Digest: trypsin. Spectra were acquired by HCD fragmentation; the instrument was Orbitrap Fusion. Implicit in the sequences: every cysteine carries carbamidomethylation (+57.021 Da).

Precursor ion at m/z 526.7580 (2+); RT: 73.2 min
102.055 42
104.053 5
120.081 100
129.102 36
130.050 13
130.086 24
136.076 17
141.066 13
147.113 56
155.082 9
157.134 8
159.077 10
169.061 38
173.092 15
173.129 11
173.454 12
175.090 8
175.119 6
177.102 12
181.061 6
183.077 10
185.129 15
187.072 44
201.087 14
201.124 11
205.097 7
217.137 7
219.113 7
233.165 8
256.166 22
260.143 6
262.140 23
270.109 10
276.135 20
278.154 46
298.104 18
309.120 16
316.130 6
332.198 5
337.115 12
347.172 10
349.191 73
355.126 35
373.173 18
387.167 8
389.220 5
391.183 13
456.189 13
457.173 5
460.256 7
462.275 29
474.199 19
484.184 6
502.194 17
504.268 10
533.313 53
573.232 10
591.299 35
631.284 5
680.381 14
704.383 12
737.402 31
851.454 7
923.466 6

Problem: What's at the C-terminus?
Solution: The residue is lysine (K).

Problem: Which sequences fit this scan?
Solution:
1) EGEGFAIAMK [very high]

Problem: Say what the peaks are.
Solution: y(1) 147.113; y(2) 278.154; y(3) 349.191; y(4) 462.275; y(5) 533.313; y(6) 680.381; y(7) 737.402; y(9) 923.466; b(2) 187.072; y(1)-H2O 129.102; y(1)-NH3 130.086; y(2)-H2O 260.143; b(2)-H2O 169.061; b(3)-H2O 298.104; b(4)-H2O 355.126; b(5)-H2O 502.194; b(6)-H2O 573.232; a(1) 102.055; a(2) 159.077; AI-CO internal 157.134; GF-CO internal 177.102; AI internal 185.129; GF internal 205.097; FA internal 219.113; AIA internal 256.166; GFA internal 276.135; FAI internal 332.198; GFAI internal 389.220; imm M 104.053; imm F 120.081
Probably mixed in: EAFLSIEDK (2+, m/z 526.27): b(2) 201.087; y(2) 262.140; y(3) 391.183; y(4) 504.268; y(5) 591.299; y(6) 704.383; y(7) 851.454